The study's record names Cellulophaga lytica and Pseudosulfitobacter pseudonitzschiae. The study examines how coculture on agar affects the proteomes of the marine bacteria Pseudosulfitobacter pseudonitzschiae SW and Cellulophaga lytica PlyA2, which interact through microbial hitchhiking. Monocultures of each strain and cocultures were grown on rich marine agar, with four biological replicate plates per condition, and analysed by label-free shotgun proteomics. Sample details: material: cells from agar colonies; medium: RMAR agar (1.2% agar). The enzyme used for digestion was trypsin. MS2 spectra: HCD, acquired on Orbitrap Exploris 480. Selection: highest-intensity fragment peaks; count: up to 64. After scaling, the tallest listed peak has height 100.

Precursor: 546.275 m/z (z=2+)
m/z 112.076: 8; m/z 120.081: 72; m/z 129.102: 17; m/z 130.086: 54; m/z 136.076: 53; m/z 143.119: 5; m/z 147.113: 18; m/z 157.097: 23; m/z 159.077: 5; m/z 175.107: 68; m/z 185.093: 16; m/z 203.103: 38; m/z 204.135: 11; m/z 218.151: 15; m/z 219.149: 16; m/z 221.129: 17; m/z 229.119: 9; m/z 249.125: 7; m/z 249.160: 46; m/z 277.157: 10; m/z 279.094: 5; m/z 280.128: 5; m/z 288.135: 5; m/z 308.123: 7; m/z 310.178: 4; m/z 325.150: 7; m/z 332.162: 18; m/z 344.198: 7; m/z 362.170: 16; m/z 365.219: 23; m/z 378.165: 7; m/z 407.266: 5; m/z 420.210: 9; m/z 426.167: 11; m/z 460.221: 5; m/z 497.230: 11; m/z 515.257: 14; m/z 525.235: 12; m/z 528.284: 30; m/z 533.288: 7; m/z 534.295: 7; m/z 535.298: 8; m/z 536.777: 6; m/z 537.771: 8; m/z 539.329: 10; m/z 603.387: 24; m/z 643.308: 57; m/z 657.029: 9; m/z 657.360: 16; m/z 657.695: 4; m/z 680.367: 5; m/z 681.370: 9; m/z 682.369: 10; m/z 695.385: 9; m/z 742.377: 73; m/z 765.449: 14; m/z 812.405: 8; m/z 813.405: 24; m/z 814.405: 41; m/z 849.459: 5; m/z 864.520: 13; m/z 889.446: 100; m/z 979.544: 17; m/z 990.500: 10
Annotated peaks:
m/z 147.113: y1
m/z 218.151: y2
m/z 365.219: y3
m/z 528.284: y4
m/z 643.308: y5
m/z 742.377: y6
m/z 889.446: y7
m/z 990.500: y8
m/z 203.103: b2
m/z 129.102: y1-H2O
m/z 130.086: y1-NH3
m/z 185.093: b2-H2O
m/z 332.162: b3-H2O
m/z 175.107: a2
m/z 221.129: TF-CO internal
m/z 249.125: TF internal
m/z 362.170: FVD internal
m/z 378.165: VDY internal
m/z 426.167: DYF internal
m/z 525.235: FVDY internal
m/z 120.081: F immonium
m/z 136.076: Y immonium
Rank 1: TTFVDYFAK
Reliability: 99%
Other possibilities: n/a
Mods: none; Bonds covered: 8 of 8; Protein's organism: Cellulophaga lytica; Neutral mass: 1090.535 Da; Residues the ladder does not order: none